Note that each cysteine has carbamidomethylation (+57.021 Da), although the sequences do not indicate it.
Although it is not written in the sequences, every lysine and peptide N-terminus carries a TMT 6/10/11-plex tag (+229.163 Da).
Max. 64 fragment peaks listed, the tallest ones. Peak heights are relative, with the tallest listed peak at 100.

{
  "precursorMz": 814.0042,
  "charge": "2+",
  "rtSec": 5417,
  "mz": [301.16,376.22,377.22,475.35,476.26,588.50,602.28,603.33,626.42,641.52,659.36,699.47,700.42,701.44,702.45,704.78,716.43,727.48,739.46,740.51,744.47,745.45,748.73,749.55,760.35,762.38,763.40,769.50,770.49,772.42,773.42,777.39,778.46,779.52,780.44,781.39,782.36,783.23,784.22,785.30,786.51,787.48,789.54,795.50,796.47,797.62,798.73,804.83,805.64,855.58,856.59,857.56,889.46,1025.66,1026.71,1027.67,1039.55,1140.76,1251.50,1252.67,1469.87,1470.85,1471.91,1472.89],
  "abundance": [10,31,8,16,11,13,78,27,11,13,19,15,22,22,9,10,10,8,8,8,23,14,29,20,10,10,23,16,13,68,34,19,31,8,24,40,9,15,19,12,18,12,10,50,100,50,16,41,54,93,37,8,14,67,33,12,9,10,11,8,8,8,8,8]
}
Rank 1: AWDGLPGLLVK (99%)
Mods: only the fixed ones
Theoretical neutral mass: 1625.9911 Da
Matched intensity: 43%
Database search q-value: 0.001
Order taken from the database: P6-G7
Explained peaks:
- 376.22: y1
- 475.35: y2
- 588.50: y3
- 701.44: y4
- 855.58: y6
- 1025.66: y8
- 1140.76: y9
- 301.16: b1
- 602.28: b3
- 659.36: b4
- 772.42: b5
- 1039.55: b8
- 740.51: y5-H2O
- 804.83: precursor-H2O(2+)
- 377.22: y1 iso1
- 603.33: b3 iso1
- 702.45: y4 iso1
- 773.42: b5 iso1
- 856.59: y6 iso1
- 1026.71: y8 iso1

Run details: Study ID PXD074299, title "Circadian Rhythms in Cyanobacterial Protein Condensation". Sample: Synechococcus elongatus PCC 7942 = FACHB-805. The enzyme used for digestion was trypsin. The spectra come from Orbitrap Fusion Lumos, and fragmentation was by CID. Fragment tolerance: 0.5 m/z.